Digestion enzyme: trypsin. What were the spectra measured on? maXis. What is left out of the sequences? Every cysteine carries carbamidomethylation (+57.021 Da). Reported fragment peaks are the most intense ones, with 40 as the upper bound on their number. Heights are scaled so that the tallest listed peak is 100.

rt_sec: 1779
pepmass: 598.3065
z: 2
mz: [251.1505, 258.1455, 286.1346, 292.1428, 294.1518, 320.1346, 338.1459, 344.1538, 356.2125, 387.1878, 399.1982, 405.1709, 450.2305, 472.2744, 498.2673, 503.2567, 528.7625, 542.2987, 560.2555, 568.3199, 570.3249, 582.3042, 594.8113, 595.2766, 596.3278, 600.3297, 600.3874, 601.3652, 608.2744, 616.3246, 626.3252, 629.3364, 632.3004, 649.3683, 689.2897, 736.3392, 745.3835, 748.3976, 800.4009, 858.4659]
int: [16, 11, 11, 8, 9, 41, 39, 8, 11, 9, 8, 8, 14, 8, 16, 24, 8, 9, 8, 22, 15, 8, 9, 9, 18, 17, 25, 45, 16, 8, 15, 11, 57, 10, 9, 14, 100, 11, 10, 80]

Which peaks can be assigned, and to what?
745.3835,y6
858.4659,y7
632.3004,y5
320.1346,b3-H2O
338.1459,b3
503.2567,y4
251.1505,int HL
498.2673,y8 2+

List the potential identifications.
EAHLLEQAER
Reliability: almost certain

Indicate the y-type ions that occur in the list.
y4, y5, y6, y7 and y8.

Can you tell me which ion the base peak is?
m/z 745.3835 is identified as y6, representing the last 6 residues (LEQAER), charge 1+.

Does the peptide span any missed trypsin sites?
No missed cleavages.

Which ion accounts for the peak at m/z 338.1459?
m/z 338.1459 is assigned as b3, that is, the first 3 residues (EAH), charge 1+.